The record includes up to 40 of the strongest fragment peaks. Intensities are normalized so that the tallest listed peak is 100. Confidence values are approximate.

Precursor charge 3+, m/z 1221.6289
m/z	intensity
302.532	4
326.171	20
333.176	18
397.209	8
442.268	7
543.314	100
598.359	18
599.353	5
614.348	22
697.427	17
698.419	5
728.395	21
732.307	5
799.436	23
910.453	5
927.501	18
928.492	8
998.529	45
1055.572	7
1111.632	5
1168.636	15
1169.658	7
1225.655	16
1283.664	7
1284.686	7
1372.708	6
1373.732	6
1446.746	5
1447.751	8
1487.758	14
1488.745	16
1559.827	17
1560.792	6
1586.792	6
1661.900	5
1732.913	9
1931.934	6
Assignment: KVVDGVVTEQIDYLTASEEVDFNIAQANAPLDAK
How sure: 90%
Chemical formula: C161H256N40O57
Calculated mass: 3661.8363 Da
Precursor error: +7.8 ppm
Intensity explained: 85%
Cleavages seen: 21 of 33
Measured neutral mass: 3661.865 Da
Peak annotations:
326.171	int. PLD
333.176	y3
397.209	int. APLD
442.268	b4
543.314	y5
598.359	b6
614.348	y6
697.427	b7
728.395	y7
799.436	y8
910.453	y9-NH3
927.501	b9
998.529	y10
1055.572	b10
1111.632	y11
1168.636	b11
1225.655	y12
1283.664	b12
1372.708	y13
1446.746	b13
1447.751	b13 13C
1487.758	y14
1559.827	b14
1560.792	b29²⁺
1586.792	y15
1931.934	y18

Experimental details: Species: Microbacterium sp. Cleaved with trypsin. The mass spectrometer was Q Exactive HF.